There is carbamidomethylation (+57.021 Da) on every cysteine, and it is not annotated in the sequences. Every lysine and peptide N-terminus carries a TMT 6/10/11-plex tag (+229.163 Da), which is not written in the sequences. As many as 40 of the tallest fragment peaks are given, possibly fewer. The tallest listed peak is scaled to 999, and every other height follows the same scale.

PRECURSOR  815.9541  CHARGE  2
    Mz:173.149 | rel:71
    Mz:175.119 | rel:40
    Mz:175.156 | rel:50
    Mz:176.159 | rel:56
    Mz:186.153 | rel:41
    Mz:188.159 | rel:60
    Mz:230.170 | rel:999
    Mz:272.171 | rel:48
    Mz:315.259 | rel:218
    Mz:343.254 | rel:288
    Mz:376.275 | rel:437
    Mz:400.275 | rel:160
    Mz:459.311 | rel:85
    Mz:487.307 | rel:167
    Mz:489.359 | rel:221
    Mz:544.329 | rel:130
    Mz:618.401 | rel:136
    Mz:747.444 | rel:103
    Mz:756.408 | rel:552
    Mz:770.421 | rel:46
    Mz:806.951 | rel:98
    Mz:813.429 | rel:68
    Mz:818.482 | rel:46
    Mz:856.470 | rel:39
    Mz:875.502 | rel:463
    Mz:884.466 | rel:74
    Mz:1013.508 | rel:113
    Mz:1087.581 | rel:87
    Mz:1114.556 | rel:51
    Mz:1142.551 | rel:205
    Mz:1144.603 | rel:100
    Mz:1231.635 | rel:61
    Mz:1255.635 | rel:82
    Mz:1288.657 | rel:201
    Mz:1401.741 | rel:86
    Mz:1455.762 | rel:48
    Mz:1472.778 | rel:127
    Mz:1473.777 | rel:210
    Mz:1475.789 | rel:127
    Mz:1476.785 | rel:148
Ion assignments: y1 at 376.28 | y2 at 489.36 | y3 at 618.40 | y4 at 747.44 | y5 at 818.48 | y6 at 875.50 | y8 at 1087.58 | y9 at 1144.60 | y10 at 1231.64 | y11 at 1288.66 | b1 at 343.25 | b2 at 400.28 | b3 at 487.31 | b4 at 544.33 | b6 at 756.41 | b7 at 813.43 | b8 at 884.47 | b9 at 1013.51 | b10 at 1142.55 | b11 at 1255.64 | a1 at 315.26 | a3 at 459.31 | a8 at 856.47 | a10 at 1114.56 | parent-H2O++ at 806.95 | intact tag at 230.17
Sequences that fit:
#1 LGSGPDGAEEIK (firm, 99%)
Mods: only the fixed ones | Formula: C65[13C]8H121N15[15N]2O24 | Theoretical neutral mass: 1629.8979 Da | Bonds covered: 10 of 11 | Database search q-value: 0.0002 | Taxon: Mus musculus

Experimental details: The biological material was derived from Mus musculus. Sample details: material: primary lung fibroblasts; tmt channels: control, hypoosmotic, hyperosmotic, low temperature, high temperature (duplicates) mixed in one run. Digestion enzyme: trypsin. Acquired on Q Exactive with HCD.